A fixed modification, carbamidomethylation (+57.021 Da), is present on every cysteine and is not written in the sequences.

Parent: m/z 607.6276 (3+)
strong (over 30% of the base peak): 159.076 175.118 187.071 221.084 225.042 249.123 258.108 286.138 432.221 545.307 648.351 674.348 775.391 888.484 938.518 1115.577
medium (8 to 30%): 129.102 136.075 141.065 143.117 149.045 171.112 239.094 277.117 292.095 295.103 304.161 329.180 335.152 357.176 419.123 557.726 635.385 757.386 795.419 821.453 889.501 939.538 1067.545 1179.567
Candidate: GEVADAVSGM[+15.9949]LTELQER (almost certain)
Mods: oxidation on M10; Molecular formula: C74H125N21O30S; Calculated monoisotopic mass: 1819.8622 Da; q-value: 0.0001; Source protein: Tryptophan--tRNA ligase (trpS, P67589); Position in protein: 275-291; Taxon: Escherichia coli; Residues the ladder does not order: G1-E2, D5-V7, S8-M10
What each peak is:
ion	m/z
internal-VA-CO	143.117
a(2)	159.076
internal-VA	171.112
y(1)	175.118
b(2)	187.071
internal-QE	258.108
b(3)	286.138
internal-SGM[+15.9949]	292.095
y(2)	304.161
a(4)	329.180
b(4)	357.176
y(3)	432.221
y(4)	545.307
y(5)	674.348
y(6)-H2O	757.386
y(6)	775.391
y(7)	888.484
y(10)	1179.567

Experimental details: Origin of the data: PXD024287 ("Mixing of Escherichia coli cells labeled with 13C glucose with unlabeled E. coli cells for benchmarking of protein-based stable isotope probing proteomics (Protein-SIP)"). The sample was taken from Escherichia coli. Sample details: strain: K-12; material: cell pellet; medium: M9 minimal medium with glucose. For digestion, trypsin was used. The peptide ions were fragmented by HCD; the mass spectrometer was Q Exactive Plus.